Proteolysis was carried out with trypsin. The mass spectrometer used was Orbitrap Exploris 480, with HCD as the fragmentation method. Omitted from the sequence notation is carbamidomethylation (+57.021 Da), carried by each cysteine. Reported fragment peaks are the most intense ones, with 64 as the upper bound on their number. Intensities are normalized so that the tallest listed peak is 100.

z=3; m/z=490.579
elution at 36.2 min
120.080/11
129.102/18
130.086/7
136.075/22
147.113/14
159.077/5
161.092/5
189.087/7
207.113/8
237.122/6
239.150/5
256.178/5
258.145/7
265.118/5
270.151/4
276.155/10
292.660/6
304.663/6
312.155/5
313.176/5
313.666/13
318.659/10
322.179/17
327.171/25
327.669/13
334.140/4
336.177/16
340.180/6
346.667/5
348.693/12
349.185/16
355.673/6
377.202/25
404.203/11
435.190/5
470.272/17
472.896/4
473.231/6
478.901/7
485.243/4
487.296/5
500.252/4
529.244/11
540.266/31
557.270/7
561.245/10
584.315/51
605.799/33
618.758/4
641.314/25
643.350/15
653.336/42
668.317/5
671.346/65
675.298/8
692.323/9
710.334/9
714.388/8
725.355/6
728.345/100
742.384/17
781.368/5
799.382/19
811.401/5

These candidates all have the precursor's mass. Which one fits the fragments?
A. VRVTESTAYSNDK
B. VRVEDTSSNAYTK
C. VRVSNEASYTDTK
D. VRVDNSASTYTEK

D. The b and y ions that match come to 2 for A, 2 for B, 2 for C and 14 for D.

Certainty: very strong
Peak identities: y6 = 728.345; b6 = 671.346; b5 = 584.315; b6-H2O = 653.336; y4 = 540.266; b6-H2O^2 = 327.171; y3 = 377.202; y5 = 641.314; imm Y = 136.075; y7 = 799.382; y1-H2O = 129.102; b7 = 742.384; b4 = 470.272; b6^2 = 336.177; a6 = 643.350; y1 = 147.113; b2-NH3^2 = 120.080; y2 = 276.155; y6-H2O = 710.334; a7 = 714.388; y2-H2O = 258.145; y1-NH3 = 130.086; int. ST = 189.087; b7-NH3 = 725.355; b5^2 = 292.660; y6-H2O^2 = 355.673; int. TY-CO = 237.122; b2-NH3 = 239.150; y7-H2O = 781.368; b2 = 256.178; b8-H2O = 811.401; int. ST-CO = 161.092; int. SA = 159.077; int. TY = 265.118; y5-H2O^2 = 312.155; int. RVDN = 485.243